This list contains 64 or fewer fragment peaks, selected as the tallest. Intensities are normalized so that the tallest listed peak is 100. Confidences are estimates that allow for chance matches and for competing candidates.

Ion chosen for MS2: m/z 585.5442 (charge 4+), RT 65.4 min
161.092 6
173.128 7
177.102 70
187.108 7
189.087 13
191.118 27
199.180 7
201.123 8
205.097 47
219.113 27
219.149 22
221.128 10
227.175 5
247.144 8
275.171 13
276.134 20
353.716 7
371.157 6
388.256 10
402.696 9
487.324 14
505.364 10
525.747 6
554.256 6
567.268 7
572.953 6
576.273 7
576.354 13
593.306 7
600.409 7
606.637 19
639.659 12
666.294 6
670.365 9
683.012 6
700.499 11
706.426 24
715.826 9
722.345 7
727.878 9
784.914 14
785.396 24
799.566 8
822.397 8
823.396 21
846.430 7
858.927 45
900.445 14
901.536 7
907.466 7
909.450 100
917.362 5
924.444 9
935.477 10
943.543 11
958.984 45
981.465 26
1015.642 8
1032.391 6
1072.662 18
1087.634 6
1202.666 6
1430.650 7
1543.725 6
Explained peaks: 275.171 -> y2 +QK, 388.256 -> y3 +I, 487.324 -> y4 +V, 600.409 -> y5 +I, 901.536 -> y7 +DK(cm), 1087.634 -> y9 +SV, 1202.666 -> y10 +D, 670.365 -> y11(2+) +H, 727.878 -> y12(2+) +D, 785.396 -> y13(2+) +D, 858.927 -> y14(2+) +F, 572.953 -> y14(3+), 909.450 -> y15(2+) +T, 606.637 -> y15(3+), 958.984 -> y16(2+) +V, 639.659 -> y16(3+), 205.097 -> b2 +GF, 276.134 -> b3 +A, 900.445 -> y15-18(2+), 177.102 -> a2, 173.128 -> int(VT-28), 187.108 -> int(SV), 191.118 -> int(FA-28), 201.123 -> int(VT), 219.113 -> int(FA), 219.149 -> int(FV-28), 247.144 -> int(FV)
What it could be:
- GFAFVTFDDHDSVDK(cm)IVIQK (75%)

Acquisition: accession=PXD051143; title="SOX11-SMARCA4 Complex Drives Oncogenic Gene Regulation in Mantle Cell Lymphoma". The biological material was derived from Homo sapiens. Protease: trypsin. The spectra come from Orbitrap Fusion Lumos, and fragmentation was by HCD.